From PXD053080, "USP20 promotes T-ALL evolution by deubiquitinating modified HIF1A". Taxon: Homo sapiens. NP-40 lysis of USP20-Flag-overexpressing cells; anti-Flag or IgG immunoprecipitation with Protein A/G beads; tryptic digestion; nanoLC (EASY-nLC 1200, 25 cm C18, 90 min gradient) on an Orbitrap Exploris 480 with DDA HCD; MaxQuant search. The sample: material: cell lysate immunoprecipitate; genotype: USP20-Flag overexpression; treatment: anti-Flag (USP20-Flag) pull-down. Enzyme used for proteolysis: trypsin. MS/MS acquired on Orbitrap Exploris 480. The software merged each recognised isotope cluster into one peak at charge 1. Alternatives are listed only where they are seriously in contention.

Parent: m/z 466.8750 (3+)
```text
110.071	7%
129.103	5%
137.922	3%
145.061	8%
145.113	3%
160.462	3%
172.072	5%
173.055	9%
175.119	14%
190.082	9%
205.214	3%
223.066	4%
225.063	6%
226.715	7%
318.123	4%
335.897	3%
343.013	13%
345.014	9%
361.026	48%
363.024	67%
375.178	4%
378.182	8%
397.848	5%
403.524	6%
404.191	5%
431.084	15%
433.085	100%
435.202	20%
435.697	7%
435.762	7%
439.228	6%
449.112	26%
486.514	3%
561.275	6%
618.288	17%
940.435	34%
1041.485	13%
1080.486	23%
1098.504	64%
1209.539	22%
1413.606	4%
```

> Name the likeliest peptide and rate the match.
DGQGTAGGHGSGGGQR, probability 99%

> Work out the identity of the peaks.
| m/z | ion |
|---|---|
| 175.12 | y1 |
| 561.28 | y6 |
| 618.29 | y7 |
| 378.18 | y8^2 |
| 435.20 | y10^2 |
| 940.44 | y11 |
| 1041.49 | y12 |
| 1098.50 | y13 |
| 173.06 | b2 |
| 1080.49 | y13-H2O |
| 1209.54 | y14-NH3 |
| 145.06 | a2 |
| 172.07 | int GGG |
| 110.07 | imm(H) |